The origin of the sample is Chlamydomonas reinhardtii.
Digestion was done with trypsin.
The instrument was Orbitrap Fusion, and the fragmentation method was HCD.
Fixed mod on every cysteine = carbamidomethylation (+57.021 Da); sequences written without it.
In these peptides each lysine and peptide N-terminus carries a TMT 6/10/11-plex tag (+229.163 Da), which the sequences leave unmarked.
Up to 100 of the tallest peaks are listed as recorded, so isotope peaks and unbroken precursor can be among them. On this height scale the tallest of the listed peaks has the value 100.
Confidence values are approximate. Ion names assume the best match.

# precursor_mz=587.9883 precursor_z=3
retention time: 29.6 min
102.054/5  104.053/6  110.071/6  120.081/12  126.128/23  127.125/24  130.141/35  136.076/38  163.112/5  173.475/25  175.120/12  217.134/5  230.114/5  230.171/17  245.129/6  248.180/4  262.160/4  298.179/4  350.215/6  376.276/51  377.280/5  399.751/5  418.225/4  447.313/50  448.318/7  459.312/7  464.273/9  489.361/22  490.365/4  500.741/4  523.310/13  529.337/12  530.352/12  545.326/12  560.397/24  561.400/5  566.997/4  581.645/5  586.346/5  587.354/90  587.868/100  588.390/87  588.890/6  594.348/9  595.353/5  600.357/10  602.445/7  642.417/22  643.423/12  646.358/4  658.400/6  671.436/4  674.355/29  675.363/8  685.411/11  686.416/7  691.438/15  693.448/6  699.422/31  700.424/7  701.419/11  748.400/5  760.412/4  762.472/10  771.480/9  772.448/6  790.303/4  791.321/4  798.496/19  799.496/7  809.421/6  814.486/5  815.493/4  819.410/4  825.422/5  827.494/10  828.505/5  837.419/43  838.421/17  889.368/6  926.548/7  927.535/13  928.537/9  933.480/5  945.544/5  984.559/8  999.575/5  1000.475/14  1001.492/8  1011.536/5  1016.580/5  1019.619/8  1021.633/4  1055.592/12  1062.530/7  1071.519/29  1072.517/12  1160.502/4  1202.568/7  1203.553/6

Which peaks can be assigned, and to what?
376.28 is y1, 447.31 is y2, 560.40 is y3, 691.44 is y4, 762.47 is y5, 674.36 is b4, 837.42 is b5, 1000.48 is b6, 1071.52 is b7, 1202.57 is b8, 819.41 is b5-H2O, 646.36 is a4, 809.42 is a5, 102.05 is Imm-E, 104.05 is Imm-M, 136.08 is Imm-Y, 230.17 is whole tag, 126.13 is reporter ion, 127.13 is reporter ion, 130.14 is reporter ion, 377.28 is y1 M+1, 448.32 is y2 M+1, 561.40 is y3 M+1, 675.36 is b4 M+1, 838.42 is b5 M+1, 1072.52 is b7 M+1

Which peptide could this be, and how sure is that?
SEVEYYAMLAK, 0.99

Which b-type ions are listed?
b4, b5, b6, b7 and b8.

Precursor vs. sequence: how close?
Theoretical m/z = 587.9881, thus error = +0.3 ppm.

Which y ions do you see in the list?
y1, y2, y3, y4 and y5.

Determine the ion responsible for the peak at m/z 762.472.
Identity of m/z 762.472: y5 - the last 5 residues (AMLAK), charge 1+.